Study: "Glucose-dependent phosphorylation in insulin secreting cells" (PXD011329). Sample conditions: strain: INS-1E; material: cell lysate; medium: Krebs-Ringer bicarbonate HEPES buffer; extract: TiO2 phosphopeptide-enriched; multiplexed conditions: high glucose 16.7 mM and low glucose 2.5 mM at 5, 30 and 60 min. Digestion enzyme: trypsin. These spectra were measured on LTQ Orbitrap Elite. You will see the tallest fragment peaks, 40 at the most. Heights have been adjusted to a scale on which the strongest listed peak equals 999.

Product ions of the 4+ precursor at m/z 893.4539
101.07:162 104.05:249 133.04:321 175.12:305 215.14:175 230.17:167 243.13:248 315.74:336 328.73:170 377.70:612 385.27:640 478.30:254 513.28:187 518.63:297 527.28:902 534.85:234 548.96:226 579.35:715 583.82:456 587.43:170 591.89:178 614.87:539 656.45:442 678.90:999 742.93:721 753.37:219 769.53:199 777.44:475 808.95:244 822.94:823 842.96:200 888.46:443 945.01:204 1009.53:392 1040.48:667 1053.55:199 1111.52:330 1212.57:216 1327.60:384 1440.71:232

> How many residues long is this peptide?
27 residues.

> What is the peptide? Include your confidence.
{"[TMT6plex]-K[TMT6plex]QVEVDAQQC[Carbamidomethyl]MLEILDTAGTEQFTAMR": "secure, 99%"}

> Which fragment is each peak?
101.07 imm. Q, 104.05 imm. M, 133.04 imm. C(cam), 175.12 y1, 215.14 int LE-CO, 230.17 tag ion, 243.13 int LE, 579.35 b6 2+, 587.43 b1, 614.87 b7 2+, 678.90 b8 2+, 742.93 b9 2+, 753.37 y6, 822.94 b10 2+, 888.46 b11 2+, 945.01 b12 2+, 1009.53 b13 2+, 1040.48 y9, 1111.52 y10, 1212.57 y11, 1327.60 y12

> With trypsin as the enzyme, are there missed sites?
The missed-cleavage count is 1, with no cut after K1.

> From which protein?
Ras-related protein Rap-1b (Rap1b, Q62636), residues 42 to 68 (not unique: other genes encoding it, 1).